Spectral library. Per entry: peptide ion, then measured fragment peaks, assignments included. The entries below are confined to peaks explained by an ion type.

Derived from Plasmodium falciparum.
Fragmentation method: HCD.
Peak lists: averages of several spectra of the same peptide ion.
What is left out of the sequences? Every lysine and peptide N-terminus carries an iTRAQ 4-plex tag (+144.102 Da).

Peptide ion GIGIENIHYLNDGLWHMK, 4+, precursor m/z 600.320
110.071 6 H immonium
136.076 12 Y immonium
145.108 6 tag ion
159.092 14 W immonium
251.151 5 internal-IH
291.215 59 y1
301.129 7 internal-HY
324.146 8 internal-WH
364.687 9 y4-NH3++
422.256 100 y2
457.326 14 a4
458.254 11 y6++
485.321 18 b4
489.778 17 b8++
519.929 8 y11+++
559.314 64 y3
571.309 17 b9++
572.786 9 y8++
614.364 29 b5
627.851 8 b10++
629.330 13 y9++
684.873 5 b11++
710.863 10 y10++
742.388 8 b12++
745.394 16 y4
770.897 15 b13++
779.392 5 y11++
813.505 5 a7
841.491 41 b7
915.501 5 y6
Confidence: 99%

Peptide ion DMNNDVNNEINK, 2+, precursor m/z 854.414
102.055 16 E immonium
145.108 45 tag ion
202.083 11 internal-ND-CO
216.099 13 internal-NE-CO
226.083 17 internal-NE-H2O
229.094 35 internal-NN
230.078 23 internal-ND
244.094 19 internal-NE
260.137 48 b1
291.216 100 y1
344.122 10 internal-NND
358.136 11 internal-NNE
388.233 25 y2-NH3
391.179 11 b2
405.259 100 y2
505.221 24 b3
518.343 32 y3
619.263 21 b4
647.386 13 y4
717.267 12 b5-NH3
734.293 77 b5
761.430 20 y5
833.356 19 b6
845.407 15 prec-H2O++
845.906 40 prec-NH3++
858.449 10 y6-NH3
875.474 31 y6
947.404 11 b7
974.547 25 y7
1061.449 11 b8
1089.573 12 y8
1190.480 11 b9
Confidence: 99%